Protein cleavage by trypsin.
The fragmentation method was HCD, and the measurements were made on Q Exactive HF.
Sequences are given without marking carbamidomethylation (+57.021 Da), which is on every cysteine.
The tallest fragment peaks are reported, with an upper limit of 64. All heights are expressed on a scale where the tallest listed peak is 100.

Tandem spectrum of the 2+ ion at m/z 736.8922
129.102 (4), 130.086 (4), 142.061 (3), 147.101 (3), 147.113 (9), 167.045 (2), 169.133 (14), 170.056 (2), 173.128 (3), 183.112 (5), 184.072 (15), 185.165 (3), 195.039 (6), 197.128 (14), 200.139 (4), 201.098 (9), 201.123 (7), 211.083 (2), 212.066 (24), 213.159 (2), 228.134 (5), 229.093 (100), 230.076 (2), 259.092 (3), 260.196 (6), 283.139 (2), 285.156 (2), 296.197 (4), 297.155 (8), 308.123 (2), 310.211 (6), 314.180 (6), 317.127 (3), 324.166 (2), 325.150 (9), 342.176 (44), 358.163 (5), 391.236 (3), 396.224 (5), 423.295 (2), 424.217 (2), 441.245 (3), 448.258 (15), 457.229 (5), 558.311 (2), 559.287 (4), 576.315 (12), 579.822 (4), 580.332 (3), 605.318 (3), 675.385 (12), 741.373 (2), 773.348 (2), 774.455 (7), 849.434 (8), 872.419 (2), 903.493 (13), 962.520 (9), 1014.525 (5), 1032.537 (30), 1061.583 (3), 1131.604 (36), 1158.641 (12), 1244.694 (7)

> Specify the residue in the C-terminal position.
That is lysine (K).

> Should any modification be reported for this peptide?
No, none to report.

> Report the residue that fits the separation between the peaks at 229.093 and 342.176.
The observed gap, 113.083, agrees with the residue mass of leucine or isoleucine (L/I), 113.084.

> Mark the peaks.
129.102 y1-H2O
130.086 y1-NH3
147.113 y1
185.165 internal-IV-CO
200.139 internal-NI-CO
201.098 a2
211.083 b2-H2O
212.066 b2-NH3
213.159 internal-IV
228.134 internal-NI
229.093 b2
259.092 internal-EE
260.196 y2
285.156 internal-VQG
314.180 a3
317.127 internal-QGM
324.166 b3-H2O
325.150 b3-NH3
342.176 b3
358.163 internal-VEE
391.236 y3
424.217 b4-NH3
441.245 b4
448.258 y4
457.229 internal-VEEV
559.287 y5-NH3
576.315 y5
675.385 y6
774.455 y7
903.493 y8
1014.525 y9-H2O
1032.537 y9
1131.604 y10
1244.694 y11

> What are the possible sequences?
NNIVEEVVQGMIK - 0.99

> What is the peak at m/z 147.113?
The m/z 147.113 peak is y1, meaning the last residue (K), charge 1+.

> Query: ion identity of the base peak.
The peak at m/z 229.093 belongs to b2, i.e. the first 2 residues (NN), charge 1+.

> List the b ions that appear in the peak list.
b2, b3 and b4.

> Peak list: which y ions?
y1, y2, y3, y4, y5, y6, y7, y8, y9, y10 and y11.